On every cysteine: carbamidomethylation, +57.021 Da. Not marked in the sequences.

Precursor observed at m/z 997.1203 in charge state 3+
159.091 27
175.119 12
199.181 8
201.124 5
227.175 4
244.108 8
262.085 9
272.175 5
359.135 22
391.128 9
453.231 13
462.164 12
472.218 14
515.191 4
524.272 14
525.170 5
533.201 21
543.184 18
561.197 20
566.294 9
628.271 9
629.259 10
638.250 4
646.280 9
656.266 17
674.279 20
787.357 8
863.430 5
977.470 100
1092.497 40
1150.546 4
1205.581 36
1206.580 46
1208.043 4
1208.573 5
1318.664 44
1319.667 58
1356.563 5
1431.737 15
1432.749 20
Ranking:
1) CTEALDWLDKNQTAEKDEFEYQQK (90%)
Mods: only the fixed ones | Molecular formula: C129H193N33O47S | Calculated monoisotopic mass: 2988.3447 Da | Error: -1.9 ppm | Bonds covered: 5 of 23 | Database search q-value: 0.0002 | Precursor neutral mass: 2988.339 Da | Residues the ladder does not order: C1-T2, L5-D6, W7-E20, Y21-K24
Ions assigned: 159.091 [immonium W], 262.085 [b(2)], 391.128 [b(3)], 462.164 [b(4)], 566.294 [y(4)], 1150.546 [y(18)++]

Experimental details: Biological source: Trichoplax sp. H2. The sample: material: whole animals. The peptides come from proteins digested with trypsin. Instrument used: Q Exactive. Fragmentation used: HCD.